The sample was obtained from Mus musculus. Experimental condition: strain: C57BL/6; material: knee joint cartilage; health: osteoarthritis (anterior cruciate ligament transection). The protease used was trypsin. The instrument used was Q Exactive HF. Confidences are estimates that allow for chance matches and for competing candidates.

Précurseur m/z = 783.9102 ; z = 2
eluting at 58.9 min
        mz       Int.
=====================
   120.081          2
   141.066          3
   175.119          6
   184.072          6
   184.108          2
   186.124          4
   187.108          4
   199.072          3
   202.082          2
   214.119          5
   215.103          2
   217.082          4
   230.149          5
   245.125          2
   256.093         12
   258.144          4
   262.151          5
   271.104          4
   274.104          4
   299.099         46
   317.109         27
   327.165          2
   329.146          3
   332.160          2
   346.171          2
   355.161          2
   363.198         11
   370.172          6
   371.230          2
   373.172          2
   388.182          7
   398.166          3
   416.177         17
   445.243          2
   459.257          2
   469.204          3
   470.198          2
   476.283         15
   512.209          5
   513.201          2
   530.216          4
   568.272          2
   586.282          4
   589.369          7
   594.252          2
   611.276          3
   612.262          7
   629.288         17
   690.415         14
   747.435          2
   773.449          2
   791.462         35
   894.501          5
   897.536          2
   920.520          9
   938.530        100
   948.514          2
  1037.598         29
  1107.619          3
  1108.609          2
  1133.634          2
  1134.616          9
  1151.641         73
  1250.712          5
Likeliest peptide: (+43.01)-GTDVNVFTTILTSR - moderate, 75%
Neutral mass: 1565.806 Da
Fragment ions: [(120.081, "F immonium"), (175.119, "y1"), (184.072, "b2-H2O"), (186.124, "internal VN-CO"), (187.108, "internal DV-CO"), (199.072, "internal TD-H2O"), (202.082, "b2"), (214.119, "internal VN"), (215.103, "internal DV"), (217.082, "internal TD"), (245.125, "y2-NH3"), (262.151, "y2"), (299.099, "b3-H2O"), (317.109, "b3"), (329.146, "internal DVN"), (346.171, "y3-NH3"), (363.198, "y3"), (388.182, "a4"), (398.166, "b4-H2O"), (416.177, "b4"), (459.257, "y4-NH3"), (476.283, "y4"), (512.209, "b5-H2O"), (530.216, "b5"), (589.369, "y5"), (611.276, "b6-H2O"), (612.262, "b6-NH3"), (629.288, "b6"), (690.415, "y6"), (773.449, "y7-H2O"), (791.462, "y7"), (920.520, "y8-H2O"), (938.530, "y8"), (1037.598, "y9"), (1133.634, "y10-H2O"), (1134.616, "y10-NH3"), (1151.641, "y10"), (1250.712, "y11")]